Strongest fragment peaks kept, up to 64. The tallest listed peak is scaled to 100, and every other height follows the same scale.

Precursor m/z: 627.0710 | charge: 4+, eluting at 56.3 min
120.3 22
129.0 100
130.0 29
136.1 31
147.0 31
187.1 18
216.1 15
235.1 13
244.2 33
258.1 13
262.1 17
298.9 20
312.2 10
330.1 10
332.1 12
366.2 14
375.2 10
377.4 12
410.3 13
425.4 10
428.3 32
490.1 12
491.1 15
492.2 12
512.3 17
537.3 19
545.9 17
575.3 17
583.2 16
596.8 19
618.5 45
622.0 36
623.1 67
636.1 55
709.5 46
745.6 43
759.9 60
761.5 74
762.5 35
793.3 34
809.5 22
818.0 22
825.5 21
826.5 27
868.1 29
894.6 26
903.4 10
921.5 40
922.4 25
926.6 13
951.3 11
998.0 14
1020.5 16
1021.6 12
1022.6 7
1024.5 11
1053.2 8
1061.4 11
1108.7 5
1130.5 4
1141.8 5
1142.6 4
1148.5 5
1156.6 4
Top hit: KDLTFLHEGNDSKVDGLVNFEK, near certain, 99%
Mods: none; Chemical formula: C111H173N29O37; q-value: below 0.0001; Protein: Rap guanine nucleotide exchange factor 2 (Rapgef2, Q8CHG7); Precursor neutral mass: 2504.255 Da; Stretches of unproven order: K1-D2, L3-F5, G9-D11, D15-G16, L17-V18, N19-E21
Peak labels: imm. F = 120.3, y1-H2O = 129.0, y1 = 147.0, a2 = 216.1, b2 = 244.2, y2-H2O = 258.1, y6^2 = 375.2, b7^2 = 428.3, y4 = 537.3, y16^3 = 596.8, y11^2 = 618.5, y5 or b11^2 = 636.1, y14^2 = 761.5, b14^2 or y21^3 = 793.3, y16^2 = 894.6, y8-H2O = 903.4, y8 = 921.5, y8+i = 922.4, b17-H2O^2 = 926.6, y17^2 = 951.3, y9 = 1020.5, y9+i = 1021.6, y18^2 or b9-NH3 = 1024.5, y10-H2O = 1130.5, y10 = 1148.5

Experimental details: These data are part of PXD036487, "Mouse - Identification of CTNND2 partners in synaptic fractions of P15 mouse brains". Source species: Mus musculus. Recorded for this sample: strain: Swiss; material: brain synaptic membrane fraction; time: postnatal day 15. The digesting enzyme was trypsin. Acquisition: HCD on Orbitrap Fusion. Expect fragment mass errors of up to 0.5 m/z.